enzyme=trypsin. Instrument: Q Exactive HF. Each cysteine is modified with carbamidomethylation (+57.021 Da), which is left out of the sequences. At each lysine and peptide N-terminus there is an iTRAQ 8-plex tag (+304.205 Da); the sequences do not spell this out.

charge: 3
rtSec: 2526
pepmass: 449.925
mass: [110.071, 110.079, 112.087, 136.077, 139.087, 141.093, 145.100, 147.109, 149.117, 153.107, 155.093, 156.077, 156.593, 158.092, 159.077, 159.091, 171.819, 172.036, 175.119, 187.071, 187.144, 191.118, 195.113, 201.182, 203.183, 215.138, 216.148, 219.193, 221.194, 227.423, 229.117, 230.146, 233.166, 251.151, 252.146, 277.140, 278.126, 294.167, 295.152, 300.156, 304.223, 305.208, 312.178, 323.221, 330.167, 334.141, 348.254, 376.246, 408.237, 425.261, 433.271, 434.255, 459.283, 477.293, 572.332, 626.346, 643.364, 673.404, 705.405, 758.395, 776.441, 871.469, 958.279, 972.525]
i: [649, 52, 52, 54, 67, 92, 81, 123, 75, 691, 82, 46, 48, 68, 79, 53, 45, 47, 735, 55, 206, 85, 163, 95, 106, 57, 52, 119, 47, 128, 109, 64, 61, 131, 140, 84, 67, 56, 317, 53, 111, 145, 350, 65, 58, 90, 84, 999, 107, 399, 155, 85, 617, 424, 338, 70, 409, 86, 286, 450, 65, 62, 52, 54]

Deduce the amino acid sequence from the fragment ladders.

The precursor ion (m/z 449.925, charge 3+) has a neutral mass of 1346.753 Da.

From a start of water plus a proton (19.018), the y ions read from the C-terminal end:
y1 175.119: +156.101 = R
y2 312.178: +137.059 = H
y3 425.261: +113.083 = L/I
y4 572.332: +147.071 = F
y5 643.364: +71.032 = A
y6 758.395: +115.031 = tentatively D
y7 871.469: +113.074 = L/I
y8 972.525: +101.056 = T
Interval from the last y ion to the full peptide (MH+): 375.24 = A with the terminal +304.21

b ions, from the N-terminus, starting at a proton (1.007):
b1 376.246: +375.239 = A with the terminal +304.21
b2 477.293: +101.047 = T
b4 705.405: +228.112 = a gap that fits D + L/I, or E + V, or M + P (order open)
b5 776.441: +71.036 = A

Sequence with mass gaps: ATL[115.031]AFLHR. Mass does not tell L from I, so L stands for either.

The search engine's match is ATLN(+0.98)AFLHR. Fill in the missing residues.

115.031: N(+0.98), 115.027 by calculation
Peptide mass: 1346.761 Da (calculated).

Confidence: very high, 99%
Interpreted peaks: Imm-H at 110.071; Imm-R-NH3 at 112.087; y2++ at 156.593; y1-NH3 at 158.092; int N(+0.98)A-CO at 159.077; y1 at 175.119; int N(+0.98)A at 187.071; int TL-CO at 187.144; int TL at 215.138; int LN(+0.98) at 229.117; int LH at 251.151; y2-H2O at 294.167; y2-NH3 at 295.152; int LN(+0.98)A at 300.156; y2 at 312.178; int TLN(+0.98) at 330.167; int N(+0.98)AF at 334.141; a1 at 348.254; b1 at 376.246; y3-NH3 at 408.237; y3 at 425.261; b2-H2O at 459.283; b2 at 477.293; y4 at 572.332; y5-NH3 at 626.346; y5 at 643.364; b4 at 705.405; y6 at 758.395; b5 at 776.441; y7 at 871.469; y8 at 972.525